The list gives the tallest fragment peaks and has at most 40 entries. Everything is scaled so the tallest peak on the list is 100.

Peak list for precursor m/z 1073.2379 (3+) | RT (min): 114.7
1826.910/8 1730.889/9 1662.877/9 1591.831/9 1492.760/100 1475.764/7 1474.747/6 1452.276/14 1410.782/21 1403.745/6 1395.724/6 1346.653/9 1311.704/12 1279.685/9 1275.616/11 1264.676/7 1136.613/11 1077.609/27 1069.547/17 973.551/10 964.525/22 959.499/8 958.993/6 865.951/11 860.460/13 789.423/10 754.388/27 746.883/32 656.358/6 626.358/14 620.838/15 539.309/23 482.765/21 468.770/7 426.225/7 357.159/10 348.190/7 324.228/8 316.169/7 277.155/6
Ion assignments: y6 at 626.358, y7 +Y at 789.423, y8 +A at 860.460, y9 +L at 973.551, y10 +Y at 1136.613, y11 +Q at 1264.676, y12 +M at 1395.724, y13 +P at 1492.760, y13(2+) at 746.883, y14 +V at 1591.831, y15 +A at 1662.877, b3 +LAM at 316.169, b11 at 1069.547, b13 +PI at 1279.685, y13-H2O at 1474.747, int(LY) at 277.155, int(PIL) at 324.228, int(LYA) at 348.190, int(PMQ) at 357.159
Leading candidate: LAMPPGGGLFQPILYAVPMQYLAYHTAVAK, probability 90%
PTMs: none | Elemental formula: C153H233N35O37S2 | Calculated mass: 3216.6868 Da | Bonds covered: 13 of 29 | Precursor neutral mass: 3216.692 Da | Stretches of unproven order: L1-M3, P4-Q11, P12-I13, L14-Y15, H25-K30

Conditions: The sample material stems from Paracoccus denitrificans SD1. Sample details: material: cells. enzyme=trypsin. Fragmentation was carried out by HCD, with Orbitrap Exploris 480 as the instrument.